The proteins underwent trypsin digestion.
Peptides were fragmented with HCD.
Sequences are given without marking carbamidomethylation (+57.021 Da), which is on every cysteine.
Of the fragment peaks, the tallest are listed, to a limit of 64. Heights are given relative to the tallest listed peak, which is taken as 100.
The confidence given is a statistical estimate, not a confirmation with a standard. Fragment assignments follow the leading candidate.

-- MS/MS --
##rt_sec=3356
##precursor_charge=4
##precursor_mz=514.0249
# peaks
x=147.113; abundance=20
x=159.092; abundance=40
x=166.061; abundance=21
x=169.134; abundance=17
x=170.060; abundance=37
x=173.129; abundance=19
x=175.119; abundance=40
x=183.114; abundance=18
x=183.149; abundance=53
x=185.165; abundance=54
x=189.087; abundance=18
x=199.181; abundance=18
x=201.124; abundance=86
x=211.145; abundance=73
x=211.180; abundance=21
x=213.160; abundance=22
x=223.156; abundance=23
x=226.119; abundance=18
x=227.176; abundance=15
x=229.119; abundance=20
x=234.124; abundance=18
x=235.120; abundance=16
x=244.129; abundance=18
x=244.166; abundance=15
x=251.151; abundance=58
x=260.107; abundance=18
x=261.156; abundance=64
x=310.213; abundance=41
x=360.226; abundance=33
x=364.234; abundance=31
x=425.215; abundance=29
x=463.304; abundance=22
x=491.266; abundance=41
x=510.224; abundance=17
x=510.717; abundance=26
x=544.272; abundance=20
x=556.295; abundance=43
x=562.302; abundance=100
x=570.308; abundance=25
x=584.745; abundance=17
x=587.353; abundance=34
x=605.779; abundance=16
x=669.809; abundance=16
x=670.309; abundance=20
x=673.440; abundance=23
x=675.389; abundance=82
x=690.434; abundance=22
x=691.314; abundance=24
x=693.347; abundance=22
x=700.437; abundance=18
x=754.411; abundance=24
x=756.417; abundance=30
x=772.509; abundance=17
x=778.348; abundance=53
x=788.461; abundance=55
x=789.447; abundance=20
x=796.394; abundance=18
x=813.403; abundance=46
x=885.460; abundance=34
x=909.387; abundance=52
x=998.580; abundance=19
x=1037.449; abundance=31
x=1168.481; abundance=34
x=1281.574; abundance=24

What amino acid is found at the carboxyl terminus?
It is arginine (R).

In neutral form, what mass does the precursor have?
Taking the proton mass 1.00728 off the m/z and then multiplying by 4 gives 2052.070 Da.

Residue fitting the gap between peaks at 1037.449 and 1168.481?
The separation is 131.032, consistent with methionine (M) at residue mass 131.040.

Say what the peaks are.
185.165 [a2], 778.348 [y6], 909.387 [y7], 310.213 [internal PLV], 175.119 [y1], 1168.481 [y9], 364.234 [internal LLH], 1037.449 [y8], 425.215 [y3], 510.717 [y8-NH3^2], 691.314 [y5], 1281.574 [y10], 673.440 [b6], 463.304 [b4], 213.160 [b2], 772.509 [b7], 510.224 [y8-H2O^2], 584.745 [y9^2]

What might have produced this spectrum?
VLLHPLVIMQMSEHYSR
Confidence: almost certain

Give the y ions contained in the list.
y1, y3, y5, y6, y7, y8, y9 and y10.

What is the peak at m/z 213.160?
For m/z 213.160, the assignment is b2: the first 2 residues (VL), charge 1+.

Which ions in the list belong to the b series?
b2, b4, b6 and b7.

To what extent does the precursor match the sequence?
Calculation gives m/z 514.0235, hence an error of +2.7 ppm.